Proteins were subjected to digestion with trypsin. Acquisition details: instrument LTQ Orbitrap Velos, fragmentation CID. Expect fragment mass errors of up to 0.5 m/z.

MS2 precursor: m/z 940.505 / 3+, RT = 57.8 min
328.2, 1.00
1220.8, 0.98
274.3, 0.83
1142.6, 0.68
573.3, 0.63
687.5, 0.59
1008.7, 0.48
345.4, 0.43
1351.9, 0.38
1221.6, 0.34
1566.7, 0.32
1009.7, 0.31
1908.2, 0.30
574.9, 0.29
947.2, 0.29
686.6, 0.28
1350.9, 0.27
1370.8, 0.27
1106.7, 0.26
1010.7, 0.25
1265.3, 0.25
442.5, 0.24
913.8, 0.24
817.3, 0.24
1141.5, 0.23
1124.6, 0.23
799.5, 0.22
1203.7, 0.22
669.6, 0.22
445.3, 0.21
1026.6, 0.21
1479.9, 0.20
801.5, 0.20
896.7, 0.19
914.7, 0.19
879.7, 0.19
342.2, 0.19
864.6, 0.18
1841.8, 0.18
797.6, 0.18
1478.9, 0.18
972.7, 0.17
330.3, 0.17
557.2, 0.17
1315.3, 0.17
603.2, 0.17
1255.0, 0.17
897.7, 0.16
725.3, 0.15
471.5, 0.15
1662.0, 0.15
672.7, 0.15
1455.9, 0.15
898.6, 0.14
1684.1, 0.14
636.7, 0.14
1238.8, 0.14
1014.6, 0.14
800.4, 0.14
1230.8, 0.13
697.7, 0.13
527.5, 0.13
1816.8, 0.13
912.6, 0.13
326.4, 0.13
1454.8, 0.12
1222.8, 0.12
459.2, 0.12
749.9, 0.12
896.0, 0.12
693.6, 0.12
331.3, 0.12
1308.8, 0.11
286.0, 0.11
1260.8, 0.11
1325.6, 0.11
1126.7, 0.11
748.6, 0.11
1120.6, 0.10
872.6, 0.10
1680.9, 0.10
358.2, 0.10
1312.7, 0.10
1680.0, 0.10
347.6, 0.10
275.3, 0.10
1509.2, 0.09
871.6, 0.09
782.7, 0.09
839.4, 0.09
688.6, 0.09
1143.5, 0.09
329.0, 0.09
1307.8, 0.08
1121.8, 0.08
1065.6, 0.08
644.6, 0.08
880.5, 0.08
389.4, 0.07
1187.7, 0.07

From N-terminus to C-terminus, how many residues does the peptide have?
Length: 23 residues.

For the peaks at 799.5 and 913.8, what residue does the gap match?
The separation is 114.3, consistent with asparagine (N) at residue mass 114.0.

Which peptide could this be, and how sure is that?
- (+304.21)-TSGDTLELVEESLDLNLLNNAVR (prob. 99%)

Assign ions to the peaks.
  274.3 y2 +VR
  345.4 y3 +A
  459.2 y4 +N
  573.3 y5 +N
  686.6 y6 +L
  799.5 y7 +L
  913.8 y8 +N
  1026.6 y9 +L
  1141.5 y10 +D
  1255.0 y11 +L
  879.7 b6
  1220.8 b9 +ELV
  1478.9 b11 +EE
  328.2 y3-NH3
  896.7 y8-NH3
  748.6 b5-H2O
  1008.7 b7 or y9-H2O
  1221.6 b9 iso1
  1479.9 b11 iso1

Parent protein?
Nucleoporin 160 (Nup160, D3ZBL6, Rattus norvegicus), residues 73 to 95.

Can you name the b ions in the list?
b6, b9 and b11.

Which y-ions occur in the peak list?
y2, y3, y4, y5, y6, y7, y8, y9, y10 and y11.

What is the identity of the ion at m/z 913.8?
The signal at m/z 913.8 corresponds to y8, namely the last 8 residues (NLLNNAVR), charge 1+.